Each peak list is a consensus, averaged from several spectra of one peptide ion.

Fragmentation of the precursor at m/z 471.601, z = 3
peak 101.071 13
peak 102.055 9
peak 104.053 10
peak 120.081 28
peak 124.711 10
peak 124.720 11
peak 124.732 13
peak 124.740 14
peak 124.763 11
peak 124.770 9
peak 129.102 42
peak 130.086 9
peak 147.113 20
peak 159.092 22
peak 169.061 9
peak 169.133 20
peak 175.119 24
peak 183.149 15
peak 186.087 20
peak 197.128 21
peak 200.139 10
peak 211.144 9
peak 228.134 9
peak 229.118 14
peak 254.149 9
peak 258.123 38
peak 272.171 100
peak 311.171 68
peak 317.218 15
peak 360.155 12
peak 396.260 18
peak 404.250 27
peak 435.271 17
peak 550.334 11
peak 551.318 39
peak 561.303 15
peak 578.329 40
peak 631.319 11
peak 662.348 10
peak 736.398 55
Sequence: PVNLPGVGQFSGLK
Posterior probability: 0.99
Modifications: none | Formula: C65H105N17O18 | Source protein: Acetaldehyde dehydrogenase (mhpF, P77580) | Species: Escherichia coli | Residues whose order the peaks leave open: P1-V2, L4-G6, G8-Q9, G12-L13
Peak assignments:
peak 101.071 13 (Q immonium)
peak 102.055 9 (none)
peak 104.053 10 (none)
peak 120.081 28 (F immonium)
peak 124.711 10 (none)
peak 124.720 11 (none)
peak 124.732 13 (none)
peak 124.740 14 (none)
peak 124.763 11 (none)
peak 124.770 9 (none)
peak 129.102 42 (y1-H2O)
peak 130.086 9 (y1-NH3)
peak 147.113 20 (y1)
peak 159.092 22 (none)
peak 169.061 9 (none)
peak 169.133 20 (a2)
peak 175.119 24 (none)
peak 183.149 15 (int. LP-CO)
peak 186.087 20 (int. GQ)
peak 197.128 21 (b2)
peak 200.139 10 (int. NL-CO)
peak 211.144 9 (int. LP)
peak 228.134 9 (int. NL)
peak 229.118 14 (none)
peak 254.149 9 (int. PGV)
peak 258.123 38 (none)
peak 272.171 100 (none)
peak 311.171 68 (b3)
peak 317.218 15 (y3)
peak 360.155 12 (none)
peak 396.260 18 (none)
peak 404.250 27 (y4)
peak 435.271 17 (none)
peak 550.334 11 (a6)
peak 551.318 39 (y5)
peak 561.303 15 (b6-NH3)
peak 578.329 40 (b6)
peak 631.319 11 (none)
peak 662.348 10 (y6-NH3)
peak 736.398 55 (y7)

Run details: Sample from Escherichia coli. Fragmentation was done with HCD.